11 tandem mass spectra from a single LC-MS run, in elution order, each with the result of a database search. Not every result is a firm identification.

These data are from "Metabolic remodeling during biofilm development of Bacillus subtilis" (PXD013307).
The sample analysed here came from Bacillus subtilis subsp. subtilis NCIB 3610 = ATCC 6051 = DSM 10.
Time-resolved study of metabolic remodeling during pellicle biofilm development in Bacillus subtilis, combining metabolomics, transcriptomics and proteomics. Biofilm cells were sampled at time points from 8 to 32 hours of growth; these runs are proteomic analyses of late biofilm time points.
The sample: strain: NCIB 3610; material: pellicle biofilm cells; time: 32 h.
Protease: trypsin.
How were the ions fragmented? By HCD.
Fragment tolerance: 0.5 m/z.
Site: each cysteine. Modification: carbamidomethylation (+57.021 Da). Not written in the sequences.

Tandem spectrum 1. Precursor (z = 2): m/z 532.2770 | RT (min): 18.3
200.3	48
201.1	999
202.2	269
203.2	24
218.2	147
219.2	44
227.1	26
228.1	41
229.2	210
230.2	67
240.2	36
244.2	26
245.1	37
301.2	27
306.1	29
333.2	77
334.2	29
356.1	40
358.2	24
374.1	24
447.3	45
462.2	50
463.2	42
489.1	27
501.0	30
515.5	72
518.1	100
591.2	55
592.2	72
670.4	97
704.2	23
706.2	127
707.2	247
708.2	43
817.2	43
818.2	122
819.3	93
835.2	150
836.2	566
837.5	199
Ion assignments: no ion series assigned
Sequence: unknown

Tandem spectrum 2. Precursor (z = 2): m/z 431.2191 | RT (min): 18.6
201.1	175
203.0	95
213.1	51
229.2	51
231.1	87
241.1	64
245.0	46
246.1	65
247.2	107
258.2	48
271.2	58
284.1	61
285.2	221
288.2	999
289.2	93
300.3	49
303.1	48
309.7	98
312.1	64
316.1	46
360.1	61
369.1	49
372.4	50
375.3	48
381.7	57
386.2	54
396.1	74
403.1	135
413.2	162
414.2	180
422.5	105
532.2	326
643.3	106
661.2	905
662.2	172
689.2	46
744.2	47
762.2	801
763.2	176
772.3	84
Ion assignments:
- y2 +IR, 288.2
- y3 +D, 403.1
- y4 +E, 532.2
- y5 +E, 661.2
- y6 +T, 762.2
- y6²⁺, 381.7
- b2 +VT, 201.1
- y2-NH3, 271.2
- y3-NH3, 386.2
- y5-H2O, 643.3
- y6-H2O, 744.2
- b3-H2O, 312.1
- precursor-H2O²⁺, 422.5
- y5 13C, 662.2
- y6 13C, 763.2
Sequence: VTEEDIR
Assignment confidence: 95%

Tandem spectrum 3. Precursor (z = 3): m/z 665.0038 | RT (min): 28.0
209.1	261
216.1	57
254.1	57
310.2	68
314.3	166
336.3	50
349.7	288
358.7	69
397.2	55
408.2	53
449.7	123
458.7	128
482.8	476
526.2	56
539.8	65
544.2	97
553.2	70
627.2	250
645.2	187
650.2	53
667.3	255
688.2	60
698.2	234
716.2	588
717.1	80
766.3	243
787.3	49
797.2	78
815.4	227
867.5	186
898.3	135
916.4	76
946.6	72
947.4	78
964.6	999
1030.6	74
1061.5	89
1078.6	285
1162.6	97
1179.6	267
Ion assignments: no ion series assigned
Sequence: no confident match

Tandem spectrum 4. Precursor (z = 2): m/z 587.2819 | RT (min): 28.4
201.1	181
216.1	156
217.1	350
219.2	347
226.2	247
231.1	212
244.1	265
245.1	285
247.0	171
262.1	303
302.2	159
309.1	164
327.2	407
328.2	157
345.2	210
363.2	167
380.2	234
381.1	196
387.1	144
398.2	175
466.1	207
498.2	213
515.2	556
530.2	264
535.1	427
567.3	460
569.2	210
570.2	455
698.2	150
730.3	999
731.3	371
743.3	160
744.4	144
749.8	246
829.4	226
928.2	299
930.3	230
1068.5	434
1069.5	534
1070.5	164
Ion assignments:
- y2 +SR, 262.1
- y4 +GF, 466.1
- y5 +T, 567.3
- y6 +Y, 730.3
- y7 +V, 829.4
- y8 +T, 930.3
- b2 +EN, 244.1
- b3 +T, 345.2
- y2-NH3, 245.1
- b2-H2O, 226.2
- b3-H2O, 327.2
- a2, 216.1
- y6 13C, 731.3
Sequence: ENTVYTGFSR
Assignment confidence: 95%

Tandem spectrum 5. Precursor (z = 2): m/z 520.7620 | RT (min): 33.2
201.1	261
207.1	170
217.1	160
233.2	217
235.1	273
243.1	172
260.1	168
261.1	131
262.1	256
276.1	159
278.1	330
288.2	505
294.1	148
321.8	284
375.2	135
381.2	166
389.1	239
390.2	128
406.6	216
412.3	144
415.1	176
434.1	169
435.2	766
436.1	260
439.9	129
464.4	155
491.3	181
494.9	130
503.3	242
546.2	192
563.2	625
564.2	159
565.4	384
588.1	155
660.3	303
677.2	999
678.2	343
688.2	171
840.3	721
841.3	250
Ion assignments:
- y2 +LR, 288.2
- y3 +F, 435.2
- y4 +Q, 563.2
- y5 +N, 677.2
- y6 +Y, 840.3
- b2 +EA, 201.1
- y4-NH3, 546.2
- b5-H2O, 588.1
- y3 13C, 436.1
- y4 13C, 564.2
- y5 13C, 678.2
- y6 13C, 841.3
Sequence: EAYNQFLR
Assignment confidence: 90%

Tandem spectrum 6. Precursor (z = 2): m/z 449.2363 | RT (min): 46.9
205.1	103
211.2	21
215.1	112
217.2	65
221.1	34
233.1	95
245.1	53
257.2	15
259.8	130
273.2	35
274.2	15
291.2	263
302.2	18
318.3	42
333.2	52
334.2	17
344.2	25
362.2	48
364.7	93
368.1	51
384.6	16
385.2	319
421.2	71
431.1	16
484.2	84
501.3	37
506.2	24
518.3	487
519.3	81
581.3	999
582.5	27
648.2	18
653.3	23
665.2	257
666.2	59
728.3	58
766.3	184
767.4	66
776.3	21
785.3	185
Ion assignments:
- y2 +VR, 274.2
- y3 +F, 421.2
- y4 +P, 518.3
- y4²⁺, 259.8
- y5 +F, 665.2
- y5²⁺, 333.2
- y6 +T, 766.3
- b2 +MT, 233.1
- y4-NH3, 501.3
- b2-H2O, 215.1
- b3-H2O, 362.2
- a2, 205.1
- y4 13C, 519.3
- y5 13C, 666.2
- y6 13C, 767.4
Sequence: MTFPFVR
Assignment confidence: 95%

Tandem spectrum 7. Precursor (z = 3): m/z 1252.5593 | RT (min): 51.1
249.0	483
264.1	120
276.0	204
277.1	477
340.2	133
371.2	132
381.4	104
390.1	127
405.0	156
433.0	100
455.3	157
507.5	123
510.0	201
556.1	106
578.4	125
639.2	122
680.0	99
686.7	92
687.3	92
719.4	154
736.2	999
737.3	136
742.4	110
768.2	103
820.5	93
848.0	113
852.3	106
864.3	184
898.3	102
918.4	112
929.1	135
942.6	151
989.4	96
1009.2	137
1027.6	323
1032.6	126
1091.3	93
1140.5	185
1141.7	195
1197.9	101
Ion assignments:
- y2 +EK, 276.0
- y5 +EYA, 639.2
- y6 +P, 736.2
- y7 +Q, 864.3
- y8 +Y, 1027.6
- y9 +I, 1140.5
- y15²⁺, 942.6
- b2 +IY, 277.1
- b3-H2O, 390.1
- a2, 249.0
- y6 13C, 737.3
Sequence: IYMCDEEGDQLTGNVFKQDGEWIYQPEYAEK
Assignment confidence: 90%

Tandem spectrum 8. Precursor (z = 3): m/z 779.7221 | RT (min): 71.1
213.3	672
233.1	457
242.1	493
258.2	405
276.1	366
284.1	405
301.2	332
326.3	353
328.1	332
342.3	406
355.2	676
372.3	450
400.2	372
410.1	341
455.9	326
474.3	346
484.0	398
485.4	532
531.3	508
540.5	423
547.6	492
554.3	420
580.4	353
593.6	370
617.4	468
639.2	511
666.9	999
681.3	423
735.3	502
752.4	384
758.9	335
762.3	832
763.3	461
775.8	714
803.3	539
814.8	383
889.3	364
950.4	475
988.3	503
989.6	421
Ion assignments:
- y4, 474.3
- y7 +NWD, 889.3
- y8 +V, 988.3
- b8, 950.4
- b7 or y13²⁺, 803.3
Sequence: RPDYISAFWNVVNWDEVAR
Assignment confidence: 75%

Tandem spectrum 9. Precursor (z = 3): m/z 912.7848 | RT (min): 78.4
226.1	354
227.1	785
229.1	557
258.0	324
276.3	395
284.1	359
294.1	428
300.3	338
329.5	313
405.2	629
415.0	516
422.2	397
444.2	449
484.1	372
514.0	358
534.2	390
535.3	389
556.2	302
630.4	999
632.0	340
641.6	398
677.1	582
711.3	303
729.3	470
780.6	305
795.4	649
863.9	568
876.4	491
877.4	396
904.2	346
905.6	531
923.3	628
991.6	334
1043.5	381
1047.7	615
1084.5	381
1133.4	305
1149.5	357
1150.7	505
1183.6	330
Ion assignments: no ion series assigned
Sequence: not identified

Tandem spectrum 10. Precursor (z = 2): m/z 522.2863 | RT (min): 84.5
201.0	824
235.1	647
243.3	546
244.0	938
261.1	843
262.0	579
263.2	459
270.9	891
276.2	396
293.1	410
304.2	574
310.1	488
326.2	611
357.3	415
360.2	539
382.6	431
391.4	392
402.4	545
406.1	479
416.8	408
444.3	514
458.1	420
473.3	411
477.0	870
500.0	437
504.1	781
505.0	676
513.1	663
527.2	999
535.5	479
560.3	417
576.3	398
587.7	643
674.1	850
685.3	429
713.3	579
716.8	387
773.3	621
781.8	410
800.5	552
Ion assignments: no ion series assigned
Sequence: no peptide assigned

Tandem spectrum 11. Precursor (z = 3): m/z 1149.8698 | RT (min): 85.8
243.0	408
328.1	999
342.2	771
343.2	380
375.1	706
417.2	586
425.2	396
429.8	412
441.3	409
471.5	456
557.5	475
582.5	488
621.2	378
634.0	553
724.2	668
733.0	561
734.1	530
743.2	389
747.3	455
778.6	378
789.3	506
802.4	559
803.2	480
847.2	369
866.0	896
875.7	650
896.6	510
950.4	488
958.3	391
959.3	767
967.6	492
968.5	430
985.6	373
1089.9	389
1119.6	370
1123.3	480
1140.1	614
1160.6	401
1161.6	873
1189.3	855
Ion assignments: no ion series assigned
Sequence: none found